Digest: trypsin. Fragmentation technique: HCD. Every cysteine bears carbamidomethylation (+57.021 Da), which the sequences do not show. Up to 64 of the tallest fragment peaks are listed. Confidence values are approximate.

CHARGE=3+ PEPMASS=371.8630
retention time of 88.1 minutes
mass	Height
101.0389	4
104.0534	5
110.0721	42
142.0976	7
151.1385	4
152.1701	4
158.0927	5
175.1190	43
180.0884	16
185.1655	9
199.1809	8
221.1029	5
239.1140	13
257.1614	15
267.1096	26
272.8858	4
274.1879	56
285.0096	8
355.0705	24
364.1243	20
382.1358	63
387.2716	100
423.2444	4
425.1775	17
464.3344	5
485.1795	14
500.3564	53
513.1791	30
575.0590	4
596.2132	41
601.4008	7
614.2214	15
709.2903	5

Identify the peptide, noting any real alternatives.
1. HEDMTLLVR 0.99

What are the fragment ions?
immonium M 104.0534, immonium H 110.0721, y1-NH3 158.0927, y1 175.1190, a2 239.1140, y2-NH3 257.1614, b2 267.1096, y2 274.1879, b3-H2O 364.1243, b3 382.1358, y3 387.2716, a4 485.1795, y4 500.3564, b4 513.1791, b5-H2O 596.2132, y5 601.4008, b5 614.2214, b6-H2O 709.2903

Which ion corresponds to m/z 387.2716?
Ion y3 is the peak at m/z 387.2716: the last 3 residues (LVR), charge 1+.

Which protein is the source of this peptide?
TGF-beta-activated kinase 1 and MAP3K7-binding protein 1 (TAB1, Q15750), residues 355 to 363.